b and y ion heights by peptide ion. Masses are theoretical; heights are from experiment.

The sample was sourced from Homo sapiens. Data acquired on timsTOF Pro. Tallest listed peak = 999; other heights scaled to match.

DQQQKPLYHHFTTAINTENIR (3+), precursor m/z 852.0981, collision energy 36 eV
500.210 689 "b4"
638.315 465 "b10^2+"
708.865 896 "y12^2+"
711.849 879 "b11^2+"
725.358 293 "b6"
746.379 620 "y6"
848.416 999 "b14^2+"
930.500 836 "y8"
963.995 836 "y16^2+"
1031.548 740 "y9"
1132.596 663 "y10"
1138.564 319 "b9"
1156.101 887 "y19^2+"
1279.664 534 "y11"

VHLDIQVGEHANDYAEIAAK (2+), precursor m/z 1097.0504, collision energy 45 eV
350.219 407 "b3"
402.271 999 "y4"
465.246 523 "b4"
531.314 598 "y5"
578.330 459 "b5"
805.457 494 "b7"
880.441 430 "y8"
994.484 378 "y9"

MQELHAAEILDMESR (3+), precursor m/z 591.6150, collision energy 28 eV
260.106 449 "b2"
262.151 677 "y2"
389.149 594 "b3"
391.187 367 "b7^2+"
432.218 873 "y7^2+"
455.708 531 "b8^2+"
522.234 538 "y4"
636.306 696 "y11^2+"
637.261 999 "y5"
639.292 373 "b5"
710.329 196 "b6"
750.345 525 "y6"
757.369 904 "y13^2+"
781.366 500 "b7"
863.429 411 "y7"
910.409 392 "b8"
992.472 234 "y8"
1023.493 487 "b9"
1063.509 538 "y9"
1134.546 449 "y10"
1136.577 557 "b10"

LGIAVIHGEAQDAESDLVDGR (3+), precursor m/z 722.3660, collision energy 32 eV
347.167 702 "y3"
446.236 483 "y4"
481.233 999 "y9^2+"
559.320 947 "y5"
602.820 677 "b12^2+"
638.338 702 "b13^2+"
674.347 528 "y6"
704.445 380 "b7"
746.376 851 "b15^2+"
761.379 902 "y7"
799.856 522 "y15^2+"
856.398 735 "y16^2+"
890.421 864 "y8"
890.509 354 "b9"
905.932 554 "y17^2+"
941.451 806 "y18^2+"
961.458 586 "y9"
1076.485 412 "y10"
1204.632 335 "b12"

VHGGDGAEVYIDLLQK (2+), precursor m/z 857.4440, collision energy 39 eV
237.135 675 "b2"
275.171 688 "y2"
594.263 999 "b7"
616.366 516 "y5"
723.306 192 "b8"
822.374 635 "b9"
892.514 152 "y7"
1098.521 450 "b11"
1191.662 549 "y10"
1213.548 536 "b12"
1326.632 556 "b13"
1477.753 576 "y14"

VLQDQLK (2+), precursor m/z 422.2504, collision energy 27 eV
260.197 200 "y2"
388.255 122 "y3"
456.245 97 "b4"
503.282 546 "y4"
631.341 999 "y5"
697.388 119 "b6"
744.425 616 "y6"